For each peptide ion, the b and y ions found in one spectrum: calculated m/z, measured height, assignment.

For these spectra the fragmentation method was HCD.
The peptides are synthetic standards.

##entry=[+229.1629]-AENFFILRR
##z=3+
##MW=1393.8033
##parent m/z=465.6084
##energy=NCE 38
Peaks
{166.11, 2} "y2^2"
{175.12, 76} "y1"
{222.66, 3} "y3^2"
{279.20, 7} "y4^2"
{301.21, 16} "b1"
{331.22, 5} "y2"
{352.73, 7} "y5^2"
{426.27, 7} "y6^2"
{430.25, 40} "b2"
{444.30, 14} "y3"
{483.29, 15} "y7^2"
{544.29, 100} "b3"
{547.81, 8} "y8^2"
{557.39, 13} "y4"
{610.85, 14} "b8^2"
{691.36, 50} "b4"
{704.46, 7} "y5"
{838.43, 15} "b5"
{851.53, 1} "y6"
{951.51, 4} "b6"

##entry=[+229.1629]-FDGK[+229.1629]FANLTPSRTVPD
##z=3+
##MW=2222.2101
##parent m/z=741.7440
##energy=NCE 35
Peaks
{231.10, 100} "y2"
{377.24, 14} "b1"
{453.78, 22} "b4^2"
{492.27, 67} "b2"
{493.27, 8} "y9^2"
{527.31, 21} "b5^2"
{562.83, 28} "b6^2"
{619.85, 63} "b7^2"
{676.39, 46} "b8^2"
{726.92, 68} "b9^2"
{771.40, 45} "y7"
{866.48, 63} "y14^2"
{872.45, 21} "y8"
{897.01, 6} "b12^2"
{924.00, 13} "y15^2"
{947.53, 9} "b13^2"
{985.53, 18} "y9"
{997.07, 13} "b14^2"
{1099.57, 14} "y10"
{1170.61, 11} "y11"

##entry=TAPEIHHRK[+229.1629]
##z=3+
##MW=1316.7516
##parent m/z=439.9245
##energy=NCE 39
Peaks
{173.09, 26} "b2"
{266.69, 9} "y2^2"
{335.22, 27} "y3^2"
{376.28, 46} "y1"
{403.75, 45} "y4^2"
{460.29, 75} "y5^2"
{524.81, 100} "y6^2"
{532.38, 5} "y2"
{573.34, 64} "y7^2"
{608.86, 2} "y8^2"
{669.44, 8} "y3"
{806.49, 5} "y4"

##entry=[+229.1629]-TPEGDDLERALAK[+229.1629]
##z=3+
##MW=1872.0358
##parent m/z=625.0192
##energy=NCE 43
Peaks
{331.22, 100} "b1"
{376.28, 54} "y1"
{394.27, 27} "y5^2"
{447.31, 63} "y2"
{458.79, 3} "y6^2"
{515.33, 55} "y7^2"
{557.31, 14} "b3"
{560.40, 26} "y3"
{572.85, 30} "y8^2"
{614.33, 4} "b4"
{621.81, 4} "b9^2"
{631.43, 32} "y4"
{658.87, 9} "y10^2"
{713.87, 1} "b11^2"
{723.39, 4} "y11^2"
{729.36, 14} "b5"
{771.92, 29} "y12^2"
{844.39, 37} "b6"
{957.47, 6} "b7"
{1086.52, 4} "b8"
{1316.74, 1} "y10"

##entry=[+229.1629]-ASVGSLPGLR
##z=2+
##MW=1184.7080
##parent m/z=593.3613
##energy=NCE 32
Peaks
{175.12, 71} "y1"
{288.20, 4} "y2"
{301.21, 40} "b1"
{345.22, 2} "y3"
{388.24, 27} "b2"
{442.28, 32} "y4"
{487.31, 22} "b3"
{544.33, 12} "b4"
{555.36, 6} "y5"
{631.36, 62} "b5"
{642.39, 6} "y6"
{699.41, 34} "y7"
{744.45, 100} "b6"
{798.48, 20} "y8"
{841.50, 1} "b7"
{885.52, 58} "y9"
{898.52, 29} "b8"
{1011.60, 27} "b9"

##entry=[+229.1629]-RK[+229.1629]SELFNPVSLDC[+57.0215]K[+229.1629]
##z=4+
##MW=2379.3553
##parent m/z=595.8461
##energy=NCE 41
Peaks
{268.66, 2} "y2^2"
{320.54, 5} "b4^3"
{358.23, 2} "b5^3"
{376.28, 14} "y1"
{407.26, 7} "b6^3"
{445.27, 44} "b7^3"
{477.62, 10} "b8^3"
{480.31, 12} "b4^2"
{536.31, 26} "y2"
{536.85, 10} "b5^2"
{610.38, 19} "b6^2"
{651.33, 20} "y3"
{667.40, 100} "b7^2"
{715.93, 7} "b8^2"
{764.42, 5} "y4"
{808.98, 1} "b10^2"
{851.45, 23} "y5"
{1333.80, 1} "b7"

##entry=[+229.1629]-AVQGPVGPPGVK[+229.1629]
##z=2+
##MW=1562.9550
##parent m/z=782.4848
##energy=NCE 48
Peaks
{301.21, 100} "b1"
{376.28, 29} "y1"
{400.28, 43} "b2"
{475.34, 6} "y2"
{528.33, 30} "b3"
{532.37, 9} "y3"
{585.36, 28} "b4"
{629.42, 25} "y4"
{682.41, 3} "b5"
{726.47, 10} "y5"
{781.48, 3} "b6"
{783.49, 7} "y6"
{838.50, 4} "b7"

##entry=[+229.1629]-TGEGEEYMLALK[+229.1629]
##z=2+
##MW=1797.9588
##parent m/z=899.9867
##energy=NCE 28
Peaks
{331.22, 22} "b1"
{376.28, 100} "y1"
{388.24, 9} "b2"
{489.36, 50} "y2"
{517.28, 50} "b3"
{560.40, 54} "y3"
{574.30, 9} "b4"
{673.48, 29} "y4"
{703.35, 26} "b5"
{804.52, 22} "y5"
{832.39, 42} "b6"
{967.58, 32} "y6"
{995.45, 24} "b7"
{1096.63, 17} "y7"
{1126.49, 35} "b8"
{1225.67, 5} "y8"
{1239.58, 30} "b9"
{1282.69, 29} "y9"
{1310.61, 37} "b10"
{1423.70, 25} "b11"
{1468.76, 13} "y11"

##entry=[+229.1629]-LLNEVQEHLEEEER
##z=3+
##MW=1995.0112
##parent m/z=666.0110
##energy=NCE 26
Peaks
{175.12, 30} "y1"
{304.16, 78} "y2"
{343.25, 8} "b1"
{433.20, 14} "y3"
{456.34, 8} "b2"
{471.22, 66} "y7^2"
{535.74, 16} "y8^2"
{562.25, 23} "y4"
{570.38, 19} "b3"
{596.83, 90} "b8^2"
{599.77, 13} "y9^2"
{649.30, 31} "y10^2"
{653.37, 50} "b9^2"
{691.29, 72} "y5"
{699.42, 100} "b4"
{713.83, 2} "y11^2"
{717.89, 31} "b10^2"
{770.85, 2} "y12^2"
{782.41, 24} "b11^2"
{798.49, 51} "b5"
{804.37, 71} "y6"
{827.39, 7} "y13^2"
{846.94, 68} "b12^2"
{911.46, 20} "b13^2"
{926.55, 24} "b6"
{941.43, 42} "y7"
{1055.59, 42} "b7"
{1070.47, 30} "y8"
{1192.65, 1} "b8"
{1198.53, 20} "y9"
{1297.60, 1} "y10"